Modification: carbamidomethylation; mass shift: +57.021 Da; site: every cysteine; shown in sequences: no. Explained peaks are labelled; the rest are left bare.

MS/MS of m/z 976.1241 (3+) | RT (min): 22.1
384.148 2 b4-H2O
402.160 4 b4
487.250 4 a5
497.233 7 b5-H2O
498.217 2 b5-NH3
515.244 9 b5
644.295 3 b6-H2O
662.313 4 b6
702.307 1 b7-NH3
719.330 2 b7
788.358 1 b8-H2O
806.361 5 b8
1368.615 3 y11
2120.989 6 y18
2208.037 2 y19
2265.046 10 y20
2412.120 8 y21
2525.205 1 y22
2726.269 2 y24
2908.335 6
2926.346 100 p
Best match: AENSIFGSPEADNLLPKDEFPDYAMR
Match probability: 90%
Modifications: none
Molecular formula: C129H192N32O44S
Theoretical neutral mass: 2925.3491 Da
Explained intensity: 97%
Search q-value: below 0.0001
Precursor neutral mass: 2925.350 Da
Residues the ladder does not order: A1-E2, N3-S4, P9-L15, P16-R26

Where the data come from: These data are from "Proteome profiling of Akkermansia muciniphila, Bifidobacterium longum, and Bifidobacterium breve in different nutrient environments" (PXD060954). The sample under study is from Akkermansia muciniphila ATCC BAA-835. The study asks how glycans shape growth and protein expression of Akkermansia muciniphila, Bifidobacterium breve and Bifidobacterium longum in monoculture and pairwise co-culture. Cultures were grown anaerobically for 24 h in BHI base medium alone or with glucose + N-acetylglucosamine, mucin or arabinoxylan, with three biological replicates each, and analysed by label-free proteomics. Sample details: strain: ATCC BAA-835; treatment: monoculture; medium: BHI base medium; material: cell pellet; time: 24 h. Proteolytic enzyme: trypsin. Instrument: timsTOF Pro.